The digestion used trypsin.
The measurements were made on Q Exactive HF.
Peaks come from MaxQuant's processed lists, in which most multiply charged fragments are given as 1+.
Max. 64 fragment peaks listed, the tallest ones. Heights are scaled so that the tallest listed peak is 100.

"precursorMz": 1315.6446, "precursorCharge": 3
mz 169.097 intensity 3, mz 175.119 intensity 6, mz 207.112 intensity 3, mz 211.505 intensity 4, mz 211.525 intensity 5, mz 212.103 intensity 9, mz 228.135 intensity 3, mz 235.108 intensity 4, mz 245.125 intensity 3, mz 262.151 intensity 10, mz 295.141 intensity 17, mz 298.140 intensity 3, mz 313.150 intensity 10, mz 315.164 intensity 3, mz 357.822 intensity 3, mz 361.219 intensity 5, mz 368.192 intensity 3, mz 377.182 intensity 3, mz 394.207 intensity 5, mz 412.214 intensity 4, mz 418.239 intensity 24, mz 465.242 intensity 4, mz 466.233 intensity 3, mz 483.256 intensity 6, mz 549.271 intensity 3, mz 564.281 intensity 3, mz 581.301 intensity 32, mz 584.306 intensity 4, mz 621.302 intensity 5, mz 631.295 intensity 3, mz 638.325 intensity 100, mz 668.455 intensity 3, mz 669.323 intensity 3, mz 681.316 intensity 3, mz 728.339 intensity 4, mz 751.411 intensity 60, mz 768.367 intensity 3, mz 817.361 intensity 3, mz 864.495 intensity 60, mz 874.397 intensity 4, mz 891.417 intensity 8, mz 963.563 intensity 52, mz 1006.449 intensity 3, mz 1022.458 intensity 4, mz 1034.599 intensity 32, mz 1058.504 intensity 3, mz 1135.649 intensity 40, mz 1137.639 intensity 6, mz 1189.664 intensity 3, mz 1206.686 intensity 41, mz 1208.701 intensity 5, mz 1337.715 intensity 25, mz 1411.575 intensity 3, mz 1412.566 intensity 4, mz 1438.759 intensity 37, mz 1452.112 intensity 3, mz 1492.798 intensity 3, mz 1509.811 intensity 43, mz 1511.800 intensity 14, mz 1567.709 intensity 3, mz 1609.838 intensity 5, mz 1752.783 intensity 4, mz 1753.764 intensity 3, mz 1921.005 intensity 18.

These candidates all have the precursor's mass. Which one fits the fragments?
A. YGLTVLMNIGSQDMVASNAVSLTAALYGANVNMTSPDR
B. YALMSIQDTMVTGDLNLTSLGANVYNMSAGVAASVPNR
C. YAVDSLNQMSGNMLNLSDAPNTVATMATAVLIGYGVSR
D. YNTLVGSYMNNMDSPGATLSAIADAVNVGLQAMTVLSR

C, YAVDSLNQMSGNMLNLSDAPNTVATMATAVLIGYGVSR. Match counts for b and y ions: 1 for A, 2 for B, 20 for C and 2 for D.

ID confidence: 99%
Peak annotations: {"AP internal": 169.097, "y1": 175.119, "a2": 207.112, "PN internal": 212.103, "LN internal": 228.135, "b2": 235.108, "y2-NH3": 245.125, "y2": 262.151, "PNT-H2O internal": 295.141, "PNT internal": 313.150, "SLN internal": 315.164, "y3": 361.219, "GYGV internal": 377.182, "y4": 418.239, "PNTVA internal": 483.256, "y5-NH3": 564.281, "y5": 581.301, "PNTVAT internal": 584.306, "y6-NH3": 621.302, "y6": 638.325, "y7": 751.411, "y8": 864.495, "b8-NH3": 874.397, "b8": 891.417, "y9": 963.563, "b9": 1022.458, "y10": 1034.599, "y11": 1135.649, "y12-NH3": 1189.664, "y12": 1206.686, "y13": 1337.715, "b13": 1411.575, "y14": 1438.759, "y15-NH3": 1492.798, "y15": 1509.811, "y19": 1921.005}